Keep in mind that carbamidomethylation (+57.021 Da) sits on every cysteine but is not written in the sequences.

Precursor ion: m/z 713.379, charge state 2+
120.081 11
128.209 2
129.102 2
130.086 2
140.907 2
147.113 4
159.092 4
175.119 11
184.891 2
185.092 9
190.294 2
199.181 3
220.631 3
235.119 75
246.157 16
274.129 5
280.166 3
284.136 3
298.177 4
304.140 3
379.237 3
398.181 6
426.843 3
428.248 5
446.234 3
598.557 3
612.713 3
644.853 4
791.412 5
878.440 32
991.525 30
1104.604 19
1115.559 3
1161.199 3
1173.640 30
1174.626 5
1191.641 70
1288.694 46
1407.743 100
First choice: HPSILSTMIAEAR (firm, 99%)
Monoisotopic mass: 1424.7446 Da
Intensity explained: 68%
Observed mass: 1424.743 Da
Stretches of unproven order: T7-I9, A10-E11
Assigned peaks: b2 at 235.119 | y11 at 1191.641 | y12 at 1288.694 | y8 at 878.440 | y9 at 991.525 | y11-18 at 1173.640 | y10 at 1104.604 | y2 at 246.157 | y1 at 175.119 | internal PS at 185.092 | y11-17 at 1174.626 | y7 at 791.412 | internal PSI at 298.177 | y12^2+ at 644.853 | internal PSI-18 at 280.166 | b3-18 at 304.140 | y4 at 446.234

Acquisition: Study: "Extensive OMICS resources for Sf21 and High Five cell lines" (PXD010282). The study covers Spodoptera frugiperda and Trichoplusia ni. Experimental condition: strain: High Five; material: cells; extract: tryptic peptides, high pH reversed-phase prefractionated; method: MaxQuant Andromeda peak list, HCD FTMS. The enzyme used for digestion was trypsin. Fragment peaks have been charge-reduced to 1+ wherever their charge could be determined.